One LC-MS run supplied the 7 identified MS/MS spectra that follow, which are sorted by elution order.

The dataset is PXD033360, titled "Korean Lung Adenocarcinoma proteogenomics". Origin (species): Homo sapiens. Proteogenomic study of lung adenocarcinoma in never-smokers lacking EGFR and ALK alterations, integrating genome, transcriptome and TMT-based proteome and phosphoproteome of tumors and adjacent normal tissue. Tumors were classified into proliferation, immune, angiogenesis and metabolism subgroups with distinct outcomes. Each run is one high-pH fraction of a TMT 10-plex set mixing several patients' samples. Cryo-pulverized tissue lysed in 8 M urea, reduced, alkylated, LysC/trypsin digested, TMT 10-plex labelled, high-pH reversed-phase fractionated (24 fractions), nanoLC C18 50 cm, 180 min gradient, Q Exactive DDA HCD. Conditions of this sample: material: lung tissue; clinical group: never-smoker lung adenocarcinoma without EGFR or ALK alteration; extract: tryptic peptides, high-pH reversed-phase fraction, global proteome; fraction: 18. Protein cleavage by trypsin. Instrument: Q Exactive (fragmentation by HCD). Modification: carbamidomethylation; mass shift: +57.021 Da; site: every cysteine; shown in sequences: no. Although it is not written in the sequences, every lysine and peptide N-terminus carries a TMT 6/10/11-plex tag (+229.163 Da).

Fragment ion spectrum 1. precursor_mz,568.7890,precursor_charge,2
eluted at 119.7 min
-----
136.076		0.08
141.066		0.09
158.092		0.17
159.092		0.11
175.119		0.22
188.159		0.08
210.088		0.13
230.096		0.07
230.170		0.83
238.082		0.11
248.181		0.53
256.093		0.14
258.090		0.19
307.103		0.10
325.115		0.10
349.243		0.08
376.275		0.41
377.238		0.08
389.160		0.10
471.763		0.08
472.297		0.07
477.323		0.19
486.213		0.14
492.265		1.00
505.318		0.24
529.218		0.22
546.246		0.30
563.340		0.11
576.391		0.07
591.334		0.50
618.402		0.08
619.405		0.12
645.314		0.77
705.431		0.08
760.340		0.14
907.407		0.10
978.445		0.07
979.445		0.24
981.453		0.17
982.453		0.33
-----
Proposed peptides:
1. FDVPCGGR (confidence 0.98)
Assigned peaks:
| m/z | ion |
|---|---|
| 492.265 | b2 |
| 230.170 | cleaved tag |
| 645.314 | y6 |
| 591.334 | b3 |
| 546.246 | y5 |
| 175.119 | y1 |
| 529.218 | y5-NH3 |
| 258.090 | int. PC |
| 158.092 | y1-NH3 |
| 760.340 | y7 |
| 563.340 | a3 |
| 377.238 | b1 |
| 349.243 | a1 |
| 230.096 | int. PC-CO |

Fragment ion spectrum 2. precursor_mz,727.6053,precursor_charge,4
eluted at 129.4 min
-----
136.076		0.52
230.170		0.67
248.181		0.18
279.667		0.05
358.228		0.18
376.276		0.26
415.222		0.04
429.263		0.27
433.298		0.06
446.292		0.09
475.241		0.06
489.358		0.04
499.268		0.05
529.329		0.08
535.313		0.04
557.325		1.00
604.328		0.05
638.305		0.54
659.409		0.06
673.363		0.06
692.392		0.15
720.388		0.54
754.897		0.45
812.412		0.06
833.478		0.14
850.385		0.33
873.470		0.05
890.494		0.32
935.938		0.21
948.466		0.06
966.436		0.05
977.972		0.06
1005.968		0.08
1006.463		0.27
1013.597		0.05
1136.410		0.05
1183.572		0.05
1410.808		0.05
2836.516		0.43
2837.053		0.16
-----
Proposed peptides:
1. QAQYLGM[+15.9949]SCDGPFKPDHYRY (confidence 0.99)
Assigned peaks:
| m/z | ion |
|---|---|
| 557.325 | b3 |
| 230.170 | cleaved tag |
| 638.305 | y4 |
| 720.388 | b4 |
| 136.076 | immonium Y |
| 754.897 | y10++ |
| 850.385 | y6 |
| 890.494 | b6 |
| 429.263 | b2 |
| 935.938 | y13++ |
| 358.228 | b1 |
| 692.392 | a4 |
| 833.478 | b5 |
| 529.329 | a3 |
| 812.412 | y11++ |
| 659.409 | int. GPFK |
| 873.470 | b6-NH3 |
| 604.328 | y7++ |

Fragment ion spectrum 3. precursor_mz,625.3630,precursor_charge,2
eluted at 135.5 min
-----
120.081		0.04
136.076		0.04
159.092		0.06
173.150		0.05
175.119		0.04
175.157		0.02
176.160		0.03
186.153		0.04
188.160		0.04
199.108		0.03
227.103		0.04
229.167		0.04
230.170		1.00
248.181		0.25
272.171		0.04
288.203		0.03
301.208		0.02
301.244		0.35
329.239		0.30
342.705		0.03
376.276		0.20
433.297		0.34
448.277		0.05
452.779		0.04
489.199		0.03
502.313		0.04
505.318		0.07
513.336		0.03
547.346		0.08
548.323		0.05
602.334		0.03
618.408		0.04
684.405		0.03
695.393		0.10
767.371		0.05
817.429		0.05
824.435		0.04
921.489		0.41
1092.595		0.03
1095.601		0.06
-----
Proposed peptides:
1. VPEFDGK (confidence 0.99)
Assigned peaks:
| m/z | ion |
|---|---|
| 230.170 | cleaved tag |
| 921.489 | y6 |
| 301.244 | a1 |
| 433.297 | y2 |
| 329.239 | b1 |
| 376.276 | y1 |
| 695.393 | y4 |
| 817.429 | b5 |
| 548.323 | y3 |
| 227.103 | int. PE |
| 120.081 | immonium F |
| 824.435 | y5 |
| 199.108 | int. PE-CO |
| 489.199 | int. PEFD |

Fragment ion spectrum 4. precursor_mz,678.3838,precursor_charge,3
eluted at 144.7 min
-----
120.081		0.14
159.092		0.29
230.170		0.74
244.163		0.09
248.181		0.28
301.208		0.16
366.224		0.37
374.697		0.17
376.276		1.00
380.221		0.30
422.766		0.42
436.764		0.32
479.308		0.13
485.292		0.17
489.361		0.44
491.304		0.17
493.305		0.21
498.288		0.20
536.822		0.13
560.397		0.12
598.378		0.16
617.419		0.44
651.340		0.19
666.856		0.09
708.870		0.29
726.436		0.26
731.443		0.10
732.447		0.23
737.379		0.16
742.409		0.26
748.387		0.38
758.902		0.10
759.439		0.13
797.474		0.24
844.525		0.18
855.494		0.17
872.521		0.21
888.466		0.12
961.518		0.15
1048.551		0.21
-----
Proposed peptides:
1. REPFLLSGGDDGALK (confidence 0.99)
Assigned peaks:
| m/z | ion |
|---|---|
| 376.276 | y1 |
| 230.170 | cleaved tag |
| 489.361 | y2 |
| 617.419 | y4 |
| 436.764 | b5++ |
| 380.221 | b4++ |
| 708.870 | b11++ |
| 742.409 | b4-NH3 |
| 732.447 | y5 |
| 1048.551 | y9 |
| 493.305 | b6++ |
| 872.521 | b5 |
| 498.288 | b2-NH3 |
| 844.525 | a5 |
| 855.494 | b5-NH3 |
| 737.379 | b12++ |
| 961.518 | y8 |
| 120.081 | immonium F |
| 536.822 | b7++ |
| 759.439 | b4 |
| 560.397 | y3 |
| 731.443 | a4 |

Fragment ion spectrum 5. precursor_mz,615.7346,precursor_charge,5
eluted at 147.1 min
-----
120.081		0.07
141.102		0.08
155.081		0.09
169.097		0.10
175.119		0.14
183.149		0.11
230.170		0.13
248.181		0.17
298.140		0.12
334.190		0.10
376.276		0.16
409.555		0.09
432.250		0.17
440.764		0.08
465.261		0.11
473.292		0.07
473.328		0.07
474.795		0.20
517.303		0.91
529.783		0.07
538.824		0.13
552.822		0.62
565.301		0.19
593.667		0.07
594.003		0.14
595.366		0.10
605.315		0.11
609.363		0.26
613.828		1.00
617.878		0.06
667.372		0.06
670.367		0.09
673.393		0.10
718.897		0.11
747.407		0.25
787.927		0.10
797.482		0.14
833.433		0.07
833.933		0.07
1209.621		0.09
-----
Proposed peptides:
1. AATHGLM[+15.9949]LGALQGDGPLPAELEELRNR (confidence 0.90)
Assigned peaks:
| m/z | ion |
|---|---|
| 613.828 | y10++ |
| 747.407 | y13++ |
| 565.301 | y9++ |
| 175.119 | y1 |
| 230.170 | cleaved tag |
| 298.140 | int. PAE |
| 605.315 | y10-NH3++ |
| 718.897 | y12++ |
| 465.261 | y7++ |
| 334.190 | b5++ |
| 1209.621 | y10-NH3 |
| 670.367 | y11++ |
| 409.555 | y10+++ |
| 833.933 | y15++ isotope |
| 529.783 | y8++ |
| 473.292 | b3 |
| 833.433 | y15++ |
| 667.372 | b5 |

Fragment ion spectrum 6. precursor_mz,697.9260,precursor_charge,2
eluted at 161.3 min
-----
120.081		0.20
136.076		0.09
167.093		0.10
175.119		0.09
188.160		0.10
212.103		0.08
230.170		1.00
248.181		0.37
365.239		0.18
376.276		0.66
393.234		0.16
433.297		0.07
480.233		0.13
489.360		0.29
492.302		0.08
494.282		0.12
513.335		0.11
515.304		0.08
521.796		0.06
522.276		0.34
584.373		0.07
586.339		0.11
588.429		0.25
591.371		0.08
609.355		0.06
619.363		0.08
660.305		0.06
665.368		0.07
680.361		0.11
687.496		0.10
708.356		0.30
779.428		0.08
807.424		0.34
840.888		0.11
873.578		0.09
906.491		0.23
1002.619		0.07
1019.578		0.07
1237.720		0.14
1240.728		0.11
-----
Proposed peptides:
1. YEWVVIK (confidence 0.99)
Assigned peaks:
| m/z | ion |
|---|---|
| 230.170 | cleaved tag |
| 376.276 | y1 |
| 522.276 | b2 |
| 807.424 | b4 |
| 708.356 | b3 |
| 489.360 | y2 |
| 588.429 | y3 |
| 906.491 | b5 |
| 365.239 | a1 |
| 393.234 | b1 |
| 494.282 | a2 |
| 680.361 | a3 |
| 687.496 | y4 |
| 873.578 | y5 |
| 136.076 | immonium Y |
| 779.428 | a4 |
| 1002.619 | y6 |
| 1019.578 | b6 |

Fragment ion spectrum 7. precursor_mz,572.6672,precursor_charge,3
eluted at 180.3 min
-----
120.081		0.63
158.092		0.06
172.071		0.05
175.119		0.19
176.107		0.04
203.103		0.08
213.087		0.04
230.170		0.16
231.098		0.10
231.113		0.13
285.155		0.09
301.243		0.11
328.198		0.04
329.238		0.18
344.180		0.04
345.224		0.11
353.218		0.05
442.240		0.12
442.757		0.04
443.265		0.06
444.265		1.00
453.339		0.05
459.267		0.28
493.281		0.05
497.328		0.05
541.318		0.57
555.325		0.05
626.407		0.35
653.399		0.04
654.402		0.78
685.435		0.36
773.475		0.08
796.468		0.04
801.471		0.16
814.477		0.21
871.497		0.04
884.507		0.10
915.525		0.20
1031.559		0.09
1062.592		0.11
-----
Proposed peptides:
1. VDPLFTELLNGIR (confidence 0.99)
Assigned peaks:
| m/z | ion |
|---|---|
| 444.265 | b2 |
| 654.402 | b4 |
| 120.081 | immonium F |
| 541.318 | b3 |
| 685.435 | y6 |
| 626.407 | a4 |
| 459.267 | y4 |
| 814.477 | y7 |
| 915.525 | y8 |
| 175.119 | y1 |
| 329.238 | b1 |
| 230.170 | cleaved tag |
| 801.471 | b5 |
| 442.240 | y4-NH3 |
| 301.243 | a1 |
| 1062.592 | y9 |
| 345.224 | y3 |
| 884.507 | b6-H2O |
| 231.098 | int. TE |
| 285.155 | int. LNG |
| 1031.559 | b7 |
| 773.475 | a5 |
| 203.103 | int. TE-CO |
| 158.092 | y1-NH3 |
| 172.071 | int. NG |
| 555.325 | y5-NH3 |
| 328.198 | y3-NH3 |
| 344.180 | int. TEL |
| 213.087 | int. DP |
| 796.468 | y7-H2O |